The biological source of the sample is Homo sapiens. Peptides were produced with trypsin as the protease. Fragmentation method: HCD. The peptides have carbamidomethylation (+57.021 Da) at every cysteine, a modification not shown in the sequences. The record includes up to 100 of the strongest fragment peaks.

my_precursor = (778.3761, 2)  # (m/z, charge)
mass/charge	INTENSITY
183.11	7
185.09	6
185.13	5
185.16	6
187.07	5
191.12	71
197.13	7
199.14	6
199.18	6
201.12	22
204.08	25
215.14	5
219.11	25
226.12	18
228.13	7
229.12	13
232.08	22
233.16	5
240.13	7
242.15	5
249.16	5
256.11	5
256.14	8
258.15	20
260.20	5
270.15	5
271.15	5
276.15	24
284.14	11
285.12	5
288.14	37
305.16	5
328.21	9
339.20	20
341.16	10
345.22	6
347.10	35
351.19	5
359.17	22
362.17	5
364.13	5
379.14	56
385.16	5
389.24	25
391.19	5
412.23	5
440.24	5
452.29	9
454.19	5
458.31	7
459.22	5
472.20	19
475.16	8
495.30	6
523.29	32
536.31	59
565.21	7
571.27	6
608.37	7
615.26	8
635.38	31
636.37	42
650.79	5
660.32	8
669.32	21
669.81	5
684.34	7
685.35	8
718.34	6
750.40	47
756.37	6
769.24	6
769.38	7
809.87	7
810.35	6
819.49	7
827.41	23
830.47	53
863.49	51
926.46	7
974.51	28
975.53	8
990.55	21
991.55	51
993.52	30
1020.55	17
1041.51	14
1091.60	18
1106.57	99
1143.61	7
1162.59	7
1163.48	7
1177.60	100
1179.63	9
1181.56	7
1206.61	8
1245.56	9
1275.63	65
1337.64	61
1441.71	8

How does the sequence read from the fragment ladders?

Precursor at m/z 778.3761 and 2+, hence neutral mass 1554.738 Da.

y series, C-terminal end first, starting from the mass of water plus a proton (19.018):
y2 276.15: +257.13 = a gap that fits A + W, or E + K, or R + T (order open)
y3 389.24: +113.09 = L/I
y4 536.31: +147.07 = F
y5 635.38: +99.07 = V
y6 750.40: +115.02 = D
y7 863.49: +113.09 = L/I
y8 991.55: +128.06 = Q
y9 1106.57: +115.02 = D
y10 1177.60: +71.03 = A
y11 1337.64: +160.04 = C(+57.02)
Remaining mass between the last y ion and MH+: 218.10 = a gap that fits A + F (order open)

b ladder from the N-terminus, baseline proton = 1.007:
b2 219.11: +218.10 = a gap that fits A + F (order open)
b3 379.14: +160.03 = C(+57.02)
b(n) 565.21: +186.07 = a gap that fits W, or A + D, or E + G (order open)

The steps fix {218.10}CADQLDVFL{257.13}, where a mass stands for residues that they leave open. Leu and Ile weigh the same, so both are written L.

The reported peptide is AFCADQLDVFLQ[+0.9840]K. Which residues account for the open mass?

218.10 = AF (calculated 218.106)
257.13 = Q[+0.9840]K (calculated 257.138)
Peptide mass: 1554.739 Da (calculated).

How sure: very high
Labelled peaks:
276.15  y2 +Q[+0.9840]K
389.24  y3 +L
536.31  y4 +F
635.38  y5 +V
750.40  y6 +D
863.49  y7 +L
991.55  y8 +Q
1106.57  y9 +D
1177.60  y10 +A
1337.64  y11 +C
669.32  y11++
219.11  b2 +AF
379.14  b3 +C
565.21  b5 +AD
258.15  y2-H2O
974.51  y8-NH3
660.32  y11-H2O++
191.12  a2
769.38  precursor-H2O++
187.07  internal AD
201.12  internal LD-CO
204.08  internal CA-CO
229.12  internal LD
232.08  internal CA
242.15  internal QL
347.10  internal CAD
362.17  internal DVF
472.20  internal DQLD
475.16  internal CADQ